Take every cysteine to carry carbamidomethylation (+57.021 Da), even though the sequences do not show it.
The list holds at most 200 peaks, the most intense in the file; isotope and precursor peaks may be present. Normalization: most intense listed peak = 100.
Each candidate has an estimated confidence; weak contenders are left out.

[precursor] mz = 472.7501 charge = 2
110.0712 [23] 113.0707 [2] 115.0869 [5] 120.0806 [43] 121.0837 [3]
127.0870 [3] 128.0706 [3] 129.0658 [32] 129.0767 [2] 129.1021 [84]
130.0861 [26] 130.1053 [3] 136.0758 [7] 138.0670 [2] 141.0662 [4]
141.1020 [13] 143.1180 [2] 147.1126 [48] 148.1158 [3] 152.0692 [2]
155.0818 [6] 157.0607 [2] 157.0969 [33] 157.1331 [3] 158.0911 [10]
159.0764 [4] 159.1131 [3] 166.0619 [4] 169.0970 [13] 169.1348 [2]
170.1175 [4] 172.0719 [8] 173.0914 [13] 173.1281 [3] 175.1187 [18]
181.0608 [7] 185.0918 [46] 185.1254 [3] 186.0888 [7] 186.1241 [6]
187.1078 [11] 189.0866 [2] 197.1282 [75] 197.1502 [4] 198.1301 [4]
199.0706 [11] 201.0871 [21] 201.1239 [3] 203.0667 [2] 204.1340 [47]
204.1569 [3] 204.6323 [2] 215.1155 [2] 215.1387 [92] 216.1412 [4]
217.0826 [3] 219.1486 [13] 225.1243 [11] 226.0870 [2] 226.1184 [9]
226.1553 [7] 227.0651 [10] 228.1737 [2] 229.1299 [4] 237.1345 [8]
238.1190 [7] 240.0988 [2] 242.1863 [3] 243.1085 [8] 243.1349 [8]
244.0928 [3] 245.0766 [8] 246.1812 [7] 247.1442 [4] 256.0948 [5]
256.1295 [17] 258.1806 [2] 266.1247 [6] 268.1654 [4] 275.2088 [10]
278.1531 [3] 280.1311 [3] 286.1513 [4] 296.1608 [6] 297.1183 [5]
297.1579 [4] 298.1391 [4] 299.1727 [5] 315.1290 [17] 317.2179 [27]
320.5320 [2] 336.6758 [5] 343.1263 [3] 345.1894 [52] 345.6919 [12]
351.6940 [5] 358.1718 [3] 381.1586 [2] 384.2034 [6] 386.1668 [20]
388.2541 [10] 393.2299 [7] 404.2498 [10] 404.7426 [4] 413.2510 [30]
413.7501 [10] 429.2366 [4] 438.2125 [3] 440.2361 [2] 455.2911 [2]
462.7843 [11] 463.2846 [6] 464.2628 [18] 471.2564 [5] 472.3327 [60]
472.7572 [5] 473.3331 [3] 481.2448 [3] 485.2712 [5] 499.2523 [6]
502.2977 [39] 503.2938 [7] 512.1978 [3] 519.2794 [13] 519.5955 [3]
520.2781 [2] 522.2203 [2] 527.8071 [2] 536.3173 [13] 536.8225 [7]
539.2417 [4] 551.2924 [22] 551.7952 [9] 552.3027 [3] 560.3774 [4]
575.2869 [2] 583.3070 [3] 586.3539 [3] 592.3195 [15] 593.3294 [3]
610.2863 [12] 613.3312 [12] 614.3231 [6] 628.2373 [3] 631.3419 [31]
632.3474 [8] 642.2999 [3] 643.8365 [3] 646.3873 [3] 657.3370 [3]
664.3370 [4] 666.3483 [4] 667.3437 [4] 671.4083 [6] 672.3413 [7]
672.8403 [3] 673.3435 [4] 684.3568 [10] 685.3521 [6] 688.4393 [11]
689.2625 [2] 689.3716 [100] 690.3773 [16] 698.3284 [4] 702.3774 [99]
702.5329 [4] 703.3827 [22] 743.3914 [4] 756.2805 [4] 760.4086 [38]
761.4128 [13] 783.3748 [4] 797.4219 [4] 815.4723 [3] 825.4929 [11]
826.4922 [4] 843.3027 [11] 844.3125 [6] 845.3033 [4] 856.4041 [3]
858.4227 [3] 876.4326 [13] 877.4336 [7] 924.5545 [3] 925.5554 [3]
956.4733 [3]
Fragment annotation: 175.12 is y1; 464.26 is y4; 592.32 is y5; 689.37 is y6; 345.19 is y6 2+; 760.41 is y7; 429.24 is y8 2+; 185.09 is b2; 256.13 is b3; 481.24 is b5; 158.09 is y1-NH3; 575.29 is y5-NH3; 672.34 is y6-NH3; 336.68 is y6-NH3 2+; 238.12 is b3-H2O; 157.10 is a2; 297.16 is internal APQ; 120.08 is immonium F; 121.08 is immonium F M+1; 345.69 is y6 2+ M+1; 673.34 is y6-NH3 M+1; 690.38 is y6 M+1; 761.41 is y7 M+1
Ranking:
* SPAPQAAFR (prob. 99%)
Mods: none | Elemental formula: C42H65N13O12 | Calculated mass: 943.4876 Da | Precursor error: -2.0 ppm | Bonds covered: 6 of 8 | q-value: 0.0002 | Neutral mass: 943.486 Da
Probably co-isolated: AGNAPKDEIDSAVK/3 at m/z 472.24, with 129.07 is b2; 147.11 is y1; 243.11 is b3; 246.18 is y2; 317.22 is y3; 404.25 is y4; 519.28 is y5; 876.43 is y8

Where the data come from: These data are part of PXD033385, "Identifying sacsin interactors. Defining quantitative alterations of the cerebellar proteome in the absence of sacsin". Species listed for the study: Homo sapiens and Mus musculus. Sample conditions: strain: C57BL/6; material: cerebellum; genotype: wild type; extract: whole tissue lysate (8 M urea); method: Orbitrap Exploris 480. Protease: trypsin. Peptide fragmentation: HCD.